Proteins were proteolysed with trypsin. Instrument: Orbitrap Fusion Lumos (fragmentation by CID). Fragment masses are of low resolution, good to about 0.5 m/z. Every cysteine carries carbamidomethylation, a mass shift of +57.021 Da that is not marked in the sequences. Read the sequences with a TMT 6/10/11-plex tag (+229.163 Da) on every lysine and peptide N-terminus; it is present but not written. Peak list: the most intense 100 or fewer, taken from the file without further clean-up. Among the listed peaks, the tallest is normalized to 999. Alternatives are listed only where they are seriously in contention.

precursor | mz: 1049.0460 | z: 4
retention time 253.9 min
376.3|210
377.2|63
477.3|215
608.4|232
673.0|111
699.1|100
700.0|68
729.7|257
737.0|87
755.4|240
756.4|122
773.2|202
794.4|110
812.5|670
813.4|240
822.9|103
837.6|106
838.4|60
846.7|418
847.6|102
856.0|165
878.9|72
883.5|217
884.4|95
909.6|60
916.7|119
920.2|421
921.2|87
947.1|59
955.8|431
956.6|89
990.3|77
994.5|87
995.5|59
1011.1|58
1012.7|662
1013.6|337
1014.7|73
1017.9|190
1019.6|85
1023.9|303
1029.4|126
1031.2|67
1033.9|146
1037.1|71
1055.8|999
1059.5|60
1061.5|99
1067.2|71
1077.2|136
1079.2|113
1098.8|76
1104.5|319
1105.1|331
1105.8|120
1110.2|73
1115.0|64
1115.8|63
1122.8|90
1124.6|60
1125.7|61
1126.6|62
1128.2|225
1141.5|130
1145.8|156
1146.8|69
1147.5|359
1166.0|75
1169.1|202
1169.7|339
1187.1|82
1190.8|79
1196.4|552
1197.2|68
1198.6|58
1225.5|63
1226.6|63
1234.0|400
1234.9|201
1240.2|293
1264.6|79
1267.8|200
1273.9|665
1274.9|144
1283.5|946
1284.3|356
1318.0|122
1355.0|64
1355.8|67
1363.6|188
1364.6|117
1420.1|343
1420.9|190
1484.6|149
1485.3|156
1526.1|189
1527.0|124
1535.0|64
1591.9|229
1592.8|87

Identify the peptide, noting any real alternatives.
AKLDNNTELSFFANALEEVCIETIEAGFMTK
Estimated confidence: very strong, 99%

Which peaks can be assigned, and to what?
376.3 y1; 377.2 y1 13C; 477.3 y2; 608.4 y3; 673.0 b8++; 729.7 b9++; 755.4 y4; 756.4 y4 13C; 773.2 b10++; 794.4 y5-H2O; 812.5 y5; 813.4 y5 13C; 846.7 b11++; 883.5 y6; 884.4 y6 13C; 920.2 b12++; 955.8 b13++; 994.5 y7-H2O; 1012.7 y7 or b14++; 1105.1 b16++; 1125.7 y8; 1169.1 b17++ or y19-H2O++; 1234.0 b18++; 1283.5 b19++; 1355.8 y10; 1363.6 b20++; 1420.1 b21++; 1484.6 b22++; 1535.0 b23++

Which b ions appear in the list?
b8, b9, b10, b11, b12, b13, b16, b18, b19, b20, b21, b22 and b23.

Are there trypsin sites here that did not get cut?
Missed cleavages: 1; C-terminal to K2.

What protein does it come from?
Isocitrate dehydrogenase [NADP] cytoplasmic (Idh1, P41562), residues 344 to 374.

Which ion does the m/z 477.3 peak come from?
m/z 477.3, ion y2, the last 2 residues (TK), charge 1+.